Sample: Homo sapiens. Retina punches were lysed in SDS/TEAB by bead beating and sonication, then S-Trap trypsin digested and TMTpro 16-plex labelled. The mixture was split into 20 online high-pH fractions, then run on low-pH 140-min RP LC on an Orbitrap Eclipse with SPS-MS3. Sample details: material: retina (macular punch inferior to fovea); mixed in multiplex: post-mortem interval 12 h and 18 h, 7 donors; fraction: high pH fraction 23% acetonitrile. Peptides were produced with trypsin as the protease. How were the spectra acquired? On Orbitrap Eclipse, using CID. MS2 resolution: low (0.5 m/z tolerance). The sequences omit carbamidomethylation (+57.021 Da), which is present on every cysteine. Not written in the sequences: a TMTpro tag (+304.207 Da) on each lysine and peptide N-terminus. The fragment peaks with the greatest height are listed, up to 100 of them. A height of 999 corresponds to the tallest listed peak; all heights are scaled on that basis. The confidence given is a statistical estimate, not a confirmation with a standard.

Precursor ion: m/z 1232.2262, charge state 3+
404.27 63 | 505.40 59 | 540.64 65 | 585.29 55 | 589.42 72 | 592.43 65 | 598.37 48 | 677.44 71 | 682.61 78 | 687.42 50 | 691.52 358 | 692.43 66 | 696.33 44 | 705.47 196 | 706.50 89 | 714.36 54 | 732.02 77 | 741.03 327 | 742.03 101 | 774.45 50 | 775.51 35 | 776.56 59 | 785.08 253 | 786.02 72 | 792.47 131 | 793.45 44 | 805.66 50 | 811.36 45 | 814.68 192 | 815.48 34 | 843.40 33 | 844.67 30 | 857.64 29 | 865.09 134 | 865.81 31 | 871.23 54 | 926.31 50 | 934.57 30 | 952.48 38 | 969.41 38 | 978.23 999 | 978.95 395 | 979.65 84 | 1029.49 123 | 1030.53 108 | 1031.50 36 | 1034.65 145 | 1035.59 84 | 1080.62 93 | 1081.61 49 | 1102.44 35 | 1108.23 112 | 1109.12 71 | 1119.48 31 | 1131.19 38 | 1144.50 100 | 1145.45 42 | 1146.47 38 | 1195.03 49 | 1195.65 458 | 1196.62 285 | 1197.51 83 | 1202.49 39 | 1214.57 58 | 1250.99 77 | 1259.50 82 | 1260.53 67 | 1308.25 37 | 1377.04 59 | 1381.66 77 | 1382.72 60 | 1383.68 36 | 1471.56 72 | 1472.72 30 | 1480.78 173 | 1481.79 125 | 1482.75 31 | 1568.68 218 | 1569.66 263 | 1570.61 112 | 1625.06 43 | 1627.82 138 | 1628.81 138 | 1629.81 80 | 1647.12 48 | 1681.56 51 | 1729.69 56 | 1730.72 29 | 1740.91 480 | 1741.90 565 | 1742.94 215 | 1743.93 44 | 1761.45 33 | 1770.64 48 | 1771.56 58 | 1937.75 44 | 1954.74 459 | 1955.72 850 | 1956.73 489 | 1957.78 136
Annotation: 585.29 is y4+, 714.36 is y5+, 843.40 is y6+, 1029.49 is y7+, 1144.50 is y8+, 1259.50 is y9+, 1471.56 is y11+, 1568.68 is y12+, 785.08 is y12++, 865.09 is y13++, 1954.74 is y15+, 978.23 is y15++, 1034.65 is y16++, 1108.23 is y17++, 1308.25 is y20++, 404.27 is b1+, 505.40 is b2+, 592.43 is b3+, 705.47 is b4+, 792.47 is b5+, 952.48 is b6+, 1080.62 is b8+, 1195.65 is b9+, 1381.66 is b10+, 691.52 is b10++, 1480.78 is b11+, 741.03 is b11++, 1627.82 is b12+, 814.68 is b12++, 1740.91 is b13+, 696.33 is y5-H2O+, 1937.75 is y15-NH3+, 687.42 is b4-H2O+, 774.45 is b5-H2O+, 934.57 is b6-H2O+, 677.44 is a4+, 706.50 is b4+ iso1, 793.45 is b5+ iso1, 1081.61 is b8+ iso1, 1145.45 is y8+ iso1, 1196.62 is b9+ iso1, 1260.53 is y9+ iso1, 1382.72 is b10+ iso1, 1472.72 is y11+ iso1, 1481.79 is b11+ iso1, 1569.66 is y12+ iso1, 1628.81 is b12+ iso1, 1741.90 is b13+ iso1
Peptide matches:
1. VTSLSCGADWVFIPECPPDDDWEEHLCR (very high)
Elemental formula: C155[13C]7H237N39[15N]2O52S3
Explained intensity: 62%
Bonds covered: 21 of 27
Source protein: ATP-dependent 6-phosphofructokinase, muscle type (PFKM, P08237)
Protein positions: 218-245
Protein's organism: Homo sapiens
Observed mass: 3693.657 Da
Order not fixed by the main ion series: G7-A8, P14-E15, P18-D19, H25-R28